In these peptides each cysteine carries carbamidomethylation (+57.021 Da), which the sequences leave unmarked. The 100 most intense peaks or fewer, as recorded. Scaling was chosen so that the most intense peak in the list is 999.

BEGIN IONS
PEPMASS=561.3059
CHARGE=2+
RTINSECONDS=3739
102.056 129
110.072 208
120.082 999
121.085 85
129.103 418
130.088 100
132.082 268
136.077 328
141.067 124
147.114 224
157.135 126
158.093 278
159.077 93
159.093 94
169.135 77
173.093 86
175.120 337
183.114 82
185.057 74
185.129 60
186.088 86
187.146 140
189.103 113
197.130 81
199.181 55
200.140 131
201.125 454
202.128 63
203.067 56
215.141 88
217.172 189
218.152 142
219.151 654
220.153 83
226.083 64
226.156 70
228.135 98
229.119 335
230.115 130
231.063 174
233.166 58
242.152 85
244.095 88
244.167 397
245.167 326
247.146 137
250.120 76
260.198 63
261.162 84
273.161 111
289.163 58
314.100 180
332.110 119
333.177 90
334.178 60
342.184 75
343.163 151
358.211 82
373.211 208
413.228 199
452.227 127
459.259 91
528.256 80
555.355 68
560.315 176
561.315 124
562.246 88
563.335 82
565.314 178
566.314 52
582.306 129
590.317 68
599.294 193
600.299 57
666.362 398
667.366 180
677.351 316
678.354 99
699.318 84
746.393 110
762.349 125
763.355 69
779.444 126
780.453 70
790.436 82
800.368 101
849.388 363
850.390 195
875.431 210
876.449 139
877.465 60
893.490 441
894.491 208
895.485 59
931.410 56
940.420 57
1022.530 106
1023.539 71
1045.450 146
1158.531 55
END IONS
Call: VENLTINYR
Conf.: 99%
Lower-ranked matches: none
Modifications: none | Chemical formula: C49H80N14O16 | Theoretical neutral mass: 1120.5877 Da | Error: +8.5 ppm | Matched intensity: 26% | Protein: Thioesterase domain-containing protein (CAALFM_C504770WA, Q5AK57) | Location: 215-223 | Taxon: Candida albicans | Observed mass: 1120.597 Da | Residues the ladder does not order: N7-Y8
Labelled peaks: a2 at 201.125, y7 at 893.490, y5 at 666.362, y1 at 175.120, b2 at 229.119, immonium Y at 136.077, y1-NH3 at 158.093, y7 13C at 894.491, y5 13C at 667.366, y4 at 565.314, b3 at 343.163, immonium E at 102.056, y3 at 452.227, y6 at 779.444, y8 at 1022.530, y8 13C at 1023.539, y6 13C at 780.453, a2 13C at 202.128, y4 13C at 566.314
Apparently also in the isolation window: DDTISASVDAK [z=2] - y1 at 147.114, y2 at 218.152, b2 at 231.063, b3 at 332.110, y3 at 333.177, y6 at 590.317, y7 at 677.351, y8 at 790.436

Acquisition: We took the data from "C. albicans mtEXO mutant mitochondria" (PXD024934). Organism of origin: Candida albicans. Conditions of this sample: material: isolated mitochondria; extract: FASP trypsin digest. The digesting enzyme was trypsin. Fragment spectra were generated by HCD and measured on LTQ Orbitrap Elite.